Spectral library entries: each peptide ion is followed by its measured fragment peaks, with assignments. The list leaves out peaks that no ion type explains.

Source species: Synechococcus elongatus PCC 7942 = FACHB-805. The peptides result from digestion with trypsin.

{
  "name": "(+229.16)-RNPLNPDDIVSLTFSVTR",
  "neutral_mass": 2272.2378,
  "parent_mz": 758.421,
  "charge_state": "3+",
  "ions": [[112.087, 16, "immonium R-NH3"], [120.081, 83, "immonium F"], [158.093, 34, "y1-NH3"], [173.129, 35, "internal SL-CO"], [175.119, 155, "y1"], [187.108, 15, "internal VS"], [193.639, 26, "b1^2"], [201.124, 56, "internal SL"], [212.103, 15, "internal NP"], [213.087, 37, "internal PD"], [230.171, 142, "intact tag"], [250.661, 57, "b2^2"], [259.140, 52, "y2-NH3"], [276.167, 27, "y2"], [290.674, 20, "b3-NH3^2"], [299.187, 36, "b3^2"], [302.171, 21, "internal SLT"], [325.187, 29, "internal NPL"], [328.114, 150, "internal PDD"], [355.729, 71, "b4^2"], [375.235, 21, "y3"], [386.272, 36, "b1"], [404.237, 46, "b5-NH3^2"], [412.751, 206, "b5^2"], [441.198, 27, "internal PDDI"], [442.157, 23, "internal NPDD"], [461.277, 41, "b6^2"], [462.267, 65, "y4"], [472.320, 20, "a2"], [483.288, 120, "b2-NH3"], [500.315, 36, "b2"], [518.791, 197, "b7^2"], [567.299, 31, "b8-H2O^2"], [567.792, 31, "b8-NH3^2"], [576.304, 1000, "b8^2"], [609.336, 89, "y5"], [632.846, 141, "b9^2"], [682.381, 71, "b10^2"], [682.454, 30, "a4"], [693.424, 51, "b4-NH3"], [710.383, 171, "y6"], [710.451, 37, "b4"], [716.891, 83, "b11-H2O^2"], [725.896, 43, "b11^2"], [773.433, 17, "b12-H2O^2"], [782.434, 18, "b12^2"], [796.499, 24, "a5"], [807.467, 87, "b5-NH3"], [823.467, 93, "y7"], [823.958, 30, "b13-H2O^2"], [824.498, 139, "b5"], [892.489, 28, "y8-H2O"], [910.499, 418, "y8"], [991.559, 18, "y9-H2O"], [1009.568, 272, "y9"], [1036.578, 26, "b7"], [1122.653, 118, "y10"], [1134.576, 34, "b8-NH3"], [1151.601, 162, "b8"], [1237.680, 112, "y11"], [1264.686, 30, "b9"], [1352.706, 37, "y12"], [1449.759, 103, "y13"], [1563.799, 22, "y14"], [1773.943, 16, "y16"]]
}
ID confidence: 0.99